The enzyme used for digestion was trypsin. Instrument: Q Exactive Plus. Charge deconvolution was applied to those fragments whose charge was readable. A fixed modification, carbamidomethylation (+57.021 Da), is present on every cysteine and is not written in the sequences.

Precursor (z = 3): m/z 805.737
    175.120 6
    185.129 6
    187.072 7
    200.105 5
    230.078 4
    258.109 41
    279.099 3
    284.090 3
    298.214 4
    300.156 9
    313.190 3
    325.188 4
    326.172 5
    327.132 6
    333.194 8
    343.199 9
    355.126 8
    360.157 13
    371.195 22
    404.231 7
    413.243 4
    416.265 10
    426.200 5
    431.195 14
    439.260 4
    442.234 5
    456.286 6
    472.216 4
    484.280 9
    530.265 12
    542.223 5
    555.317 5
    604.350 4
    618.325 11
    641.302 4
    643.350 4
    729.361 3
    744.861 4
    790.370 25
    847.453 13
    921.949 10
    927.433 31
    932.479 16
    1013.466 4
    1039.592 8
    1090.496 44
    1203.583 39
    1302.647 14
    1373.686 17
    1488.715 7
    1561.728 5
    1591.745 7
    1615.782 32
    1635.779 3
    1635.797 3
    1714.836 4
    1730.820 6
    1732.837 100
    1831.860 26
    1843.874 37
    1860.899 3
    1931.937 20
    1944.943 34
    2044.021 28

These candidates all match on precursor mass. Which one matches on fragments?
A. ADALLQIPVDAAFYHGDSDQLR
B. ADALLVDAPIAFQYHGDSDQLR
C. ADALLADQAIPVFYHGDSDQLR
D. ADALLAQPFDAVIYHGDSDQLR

Choice D (ADALLAQPFDAVIYHGDSDQLR). The counts of b and y ions that match are 11 for A, 11 for B, 13 for C and 20 for D.

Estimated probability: 0.99
Peak labels: 175.12 = y1, 416.27 = y3, 618.33 = y5, 790.37 = y7, 927.43 = y8, 1090.50 = y9, 1203.58 = y10, 1302.65 = y11, 1373.69 = y12, 1488.72 = y13, 744.86 = y13++, 1635.78 = y14, 1732.84 = y15, 1860.90 = y16, 1931.94 = y17, 187.07 = b2, 258.11 = b3, 371.20 = b4, 484.28 = b5, 555.32 = b6, 1714.84 = y15-H2O, 1843.87 = y16-NH3, 921.95 = y16-H2O++, 343.20 = a4, 456.29 = a5, 185.13 = int(AL), 200.11 = int(AQ), 298.21 = int(ALL), 300.16 = int(DAL), 313.19 = int(LAQ), 360.16 = int(PFD), 413.24 = int(DALL), 431.20 = int(PFDA), 530.27 = int(PFDAV), 643.35 = int(PFDAVI)